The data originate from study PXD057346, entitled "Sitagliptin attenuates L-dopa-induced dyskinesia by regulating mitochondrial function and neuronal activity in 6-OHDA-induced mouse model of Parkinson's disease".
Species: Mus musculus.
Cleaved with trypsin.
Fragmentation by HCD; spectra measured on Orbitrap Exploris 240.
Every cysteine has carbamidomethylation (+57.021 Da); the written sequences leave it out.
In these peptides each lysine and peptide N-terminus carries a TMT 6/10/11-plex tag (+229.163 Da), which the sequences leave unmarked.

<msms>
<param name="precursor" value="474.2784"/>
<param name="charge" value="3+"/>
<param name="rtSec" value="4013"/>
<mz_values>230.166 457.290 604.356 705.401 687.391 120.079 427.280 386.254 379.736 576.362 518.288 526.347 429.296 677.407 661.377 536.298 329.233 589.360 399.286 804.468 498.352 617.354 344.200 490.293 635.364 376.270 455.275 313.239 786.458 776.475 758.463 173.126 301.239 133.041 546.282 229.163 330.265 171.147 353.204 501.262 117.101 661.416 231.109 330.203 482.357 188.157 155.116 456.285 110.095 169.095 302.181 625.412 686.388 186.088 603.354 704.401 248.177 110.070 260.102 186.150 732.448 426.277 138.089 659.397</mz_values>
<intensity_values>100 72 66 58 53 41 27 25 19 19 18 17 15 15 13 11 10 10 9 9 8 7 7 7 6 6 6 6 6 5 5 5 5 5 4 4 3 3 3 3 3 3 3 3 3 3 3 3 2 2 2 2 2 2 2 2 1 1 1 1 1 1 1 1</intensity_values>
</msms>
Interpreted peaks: none made
Likeliest peptide: no reliable match
Observed mass: 1419.813 Da